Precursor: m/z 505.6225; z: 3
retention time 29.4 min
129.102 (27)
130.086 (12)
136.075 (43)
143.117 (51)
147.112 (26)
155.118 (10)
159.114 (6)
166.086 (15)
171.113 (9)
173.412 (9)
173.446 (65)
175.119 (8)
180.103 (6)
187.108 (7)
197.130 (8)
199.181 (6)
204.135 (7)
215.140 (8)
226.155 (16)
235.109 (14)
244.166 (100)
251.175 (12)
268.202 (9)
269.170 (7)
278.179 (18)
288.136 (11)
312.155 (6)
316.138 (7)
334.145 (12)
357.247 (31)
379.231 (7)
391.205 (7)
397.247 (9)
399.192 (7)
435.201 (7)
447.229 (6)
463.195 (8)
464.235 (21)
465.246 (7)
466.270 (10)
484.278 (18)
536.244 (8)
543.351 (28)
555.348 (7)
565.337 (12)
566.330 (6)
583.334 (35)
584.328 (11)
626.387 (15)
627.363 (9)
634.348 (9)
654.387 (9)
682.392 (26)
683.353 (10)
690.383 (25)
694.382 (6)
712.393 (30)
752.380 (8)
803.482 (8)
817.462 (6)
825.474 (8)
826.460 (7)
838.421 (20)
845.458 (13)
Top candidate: [Delta:H(2)C(2)]-IKESVELM[Oxidation]SVLPK - very likely
Modified residues: an acetaldehyde adduct on the N-terminus and oxidation on M8 | Explained intensity: 47% | Backbone bonds with an ion: 10 of 12 | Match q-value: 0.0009 | From protein: Ribosome-binding ATPase YchF (ychF, D5RB30) | Position in protein: 155-167 | Organism: Fusobacterium nucleatum | Stretches of unproven order: I1-K2, S9-V10
Peaks accounted for:
| m/z | ion |
|---|---|
| 129.102 | y1-H2O |
| 130.086 | y1-NH3 |
| 147.112 | y1 |
| 226.155 | y2-H2O |
| 244.166 | y2 |
| 251.175 | b2-NH3 |
| 268.202 | b2 |
| 334.145 | int(M[Oxidation]SV) |
| 357.247 | y3 |
| 379.231 | b3-H2O |
| 397.247 | b3 |
| 447.229 | int(LM[Oxidation]SV) |
| 466.270 | b4-H2O |
| 484.278 | b4 |
| 543.351 | y5 |
| 555.348 | a5 |
| 565.337 | b5-H2O |
| 583.334 | b5 |
| 626.387 | y6-CH4SO |
| 690.383 | y6 |
| 694.382 | b6-H2O |
| 712.393 | b6 |
| 803.482 | y7 |
| 825.474 | b7 |

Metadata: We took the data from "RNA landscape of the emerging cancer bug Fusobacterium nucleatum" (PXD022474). The sample was obtained from Fusobacterium nucleatum subsp. nucleatum ATCC 23726. Sample conditions: strain: ATCC 23726. Digestion of the proteins employed trypsin. Instrument = Orbitrap Fusion; fragmentation = HCD.